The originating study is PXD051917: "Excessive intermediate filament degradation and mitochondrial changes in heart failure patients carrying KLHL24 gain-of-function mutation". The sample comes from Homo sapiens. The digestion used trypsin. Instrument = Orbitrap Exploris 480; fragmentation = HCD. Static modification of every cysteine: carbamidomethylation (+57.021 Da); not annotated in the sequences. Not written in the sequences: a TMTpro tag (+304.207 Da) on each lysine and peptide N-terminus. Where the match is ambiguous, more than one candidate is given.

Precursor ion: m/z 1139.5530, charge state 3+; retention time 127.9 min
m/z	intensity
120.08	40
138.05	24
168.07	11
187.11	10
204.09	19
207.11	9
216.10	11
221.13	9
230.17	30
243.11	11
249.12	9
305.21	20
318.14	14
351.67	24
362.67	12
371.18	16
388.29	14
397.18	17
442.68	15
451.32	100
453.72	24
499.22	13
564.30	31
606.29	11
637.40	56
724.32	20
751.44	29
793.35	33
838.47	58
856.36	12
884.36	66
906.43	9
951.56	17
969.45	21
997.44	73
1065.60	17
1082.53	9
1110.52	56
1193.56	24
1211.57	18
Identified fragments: 451.32 = y(1) +K, 637.40 = y(2) +W, 751.44 = y(3) +N, 838.47 = y(4) +S, 951.56 = y(5) +L, 1065.60 = y(6) +N, 564.30 = b(3) +GSD, 724.32 = b(4) +C, 884.36 = b(5) +C, 997.44 = b(6) +L, 1110.52 = b(7) +L, 1211.57 = b(8) +T, 1193.56 = b(8)-H2O, 856.36 = a(5), 969.45 = a(6), 1082.53 = a(7), 187.11 = int(SV), 216.10 = int(SQ), 221.13 = int(TF-CO), 243.11 = int(QN), 249.12 = int(TF), 120.08 = imm. F, 305.21 = intact tag
Peptide candidates:
* GSDCCLLTFSVDDSQSFQNLSNWK (confidence 99%)
PTMs: only the fixed ones
Molecular formula: C135[13C]14H228N34[15N]4O49S2
Intensity explained: 71%
Cleavages seen: 12 of 23
Protein match: Ras-related protein Rab-9A (RAB9A, P51151)
Protein positions: 79-102
Protein's organism: Homo sapiens
Measured neutral mass: 3415.637 Da
Residues whose order the peaks leave open: G1-D3, F9-Q18